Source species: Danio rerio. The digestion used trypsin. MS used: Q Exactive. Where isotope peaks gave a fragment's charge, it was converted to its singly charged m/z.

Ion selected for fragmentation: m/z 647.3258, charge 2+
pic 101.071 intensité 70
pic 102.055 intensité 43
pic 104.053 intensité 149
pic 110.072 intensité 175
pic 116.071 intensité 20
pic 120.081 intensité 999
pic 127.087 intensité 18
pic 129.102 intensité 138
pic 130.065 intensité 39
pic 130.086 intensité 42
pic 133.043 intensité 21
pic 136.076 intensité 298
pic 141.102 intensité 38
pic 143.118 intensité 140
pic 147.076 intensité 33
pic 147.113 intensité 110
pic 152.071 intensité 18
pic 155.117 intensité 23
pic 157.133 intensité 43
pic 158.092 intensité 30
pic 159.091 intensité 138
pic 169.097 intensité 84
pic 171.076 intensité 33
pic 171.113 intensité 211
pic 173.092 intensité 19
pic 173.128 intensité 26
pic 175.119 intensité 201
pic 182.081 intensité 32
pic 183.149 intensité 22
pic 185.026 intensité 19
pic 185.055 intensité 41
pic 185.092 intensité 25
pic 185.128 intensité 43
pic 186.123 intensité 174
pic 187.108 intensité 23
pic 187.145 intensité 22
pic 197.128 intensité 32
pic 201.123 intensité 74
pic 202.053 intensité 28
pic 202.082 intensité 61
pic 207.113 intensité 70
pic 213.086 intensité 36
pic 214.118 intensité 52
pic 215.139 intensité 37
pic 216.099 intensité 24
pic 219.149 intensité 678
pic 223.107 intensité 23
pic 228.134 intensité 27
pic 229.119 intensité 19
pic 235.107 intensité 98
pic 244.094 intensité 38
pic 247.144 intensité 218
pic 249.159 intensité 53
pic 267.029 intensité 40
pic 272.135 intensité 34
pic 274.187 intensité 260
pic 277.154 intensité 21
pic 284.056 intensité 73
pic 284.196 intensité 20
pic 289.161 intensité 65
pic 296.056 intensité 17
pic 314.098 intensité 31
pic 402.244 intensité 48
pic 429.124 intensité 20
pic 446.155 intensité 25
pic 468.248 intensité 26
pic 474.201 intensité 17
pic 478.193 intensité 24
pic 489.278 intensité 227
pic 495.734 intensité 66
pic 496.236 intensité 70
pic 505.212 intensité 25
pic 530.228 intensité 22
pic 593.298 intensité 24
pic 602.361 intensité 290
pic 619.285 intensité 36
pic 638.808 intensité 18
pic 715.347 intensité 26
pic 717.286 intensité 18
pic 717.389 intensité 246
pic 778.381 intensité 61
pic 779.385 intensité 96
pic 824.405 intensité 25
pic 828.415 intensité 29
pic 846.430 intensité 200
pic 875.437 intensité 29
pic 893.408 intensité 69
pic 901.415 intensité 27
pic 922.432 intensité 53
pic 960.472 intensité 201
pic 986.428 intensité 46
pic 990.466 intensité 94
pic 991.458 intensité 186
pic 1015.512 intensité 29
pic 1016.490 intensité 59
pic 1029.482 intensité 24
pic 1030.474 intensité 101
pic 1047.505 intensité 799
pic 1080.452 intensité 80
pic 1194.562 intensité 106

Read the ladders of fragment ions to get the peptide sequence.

With m/z 647.3258 and charge 2+, the precursor has a neutral mass of 1292.637 Da.

y series from the C-terminal end, starting value H2O + H+ (19.018):
y1 175.119: +156.101 = R
y2 289.161: +114.042 = N
y3 402.244: +113.083 = L/I
y4 489.278: +87.034 = S
y5 602.361: +113.083 = L/I
y6 717.389: +115.028 = D
y7 846.430: +129.041 = E
y8 960.472: +114.042 = N
y9 1047.505: +87.033 = S
Gap between the last y ion and the whole peptide (MH+): 246.14 = a gap, perhaps F + V

The steps fix (246.14 Da)SNEDLSLNR, where a mass stands for residues that they leave open. L = Leu or Ile.

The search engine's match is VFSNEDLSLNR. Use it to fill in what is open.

VF weighs 246.137, for the gap of 246.14.
Whole peptide: calculated 1292.636 Da, measured 1292.637.

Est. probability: 99%
Ion assignments: 120.081 -> imm. F, 1047.505 -> y9, 219.149 -> a2, 602.361 -> y5, 717.389 -> y6, 489.278 -> y4, 247.144 -> b2, 175.119 -> y1, 960.472 -> y8, 846.430 -> y7, 1030.474 -> y9-NH3, 235.107 -> internal-FS, 201.123 -> internal-LS, 207.113 -> internal-FS-CO, 289.161 -> y2, 202.082 -> internal-SN, 402.244 -> y3, 102.055 -> imm. E, 244.094 -> internal-NE, 272.135 -> y2-NH3, 158.092 -> y1-NH3, 828.415 -> y7-H2O, 228.134 -> internal-LN, 173.128 -> internal-LS-CO, 216.099 -> internal-NE-CO, 478.193 -> internal-FSNE, 229.119 -> internal-DL, 638.808 -> parent-NH3²⁺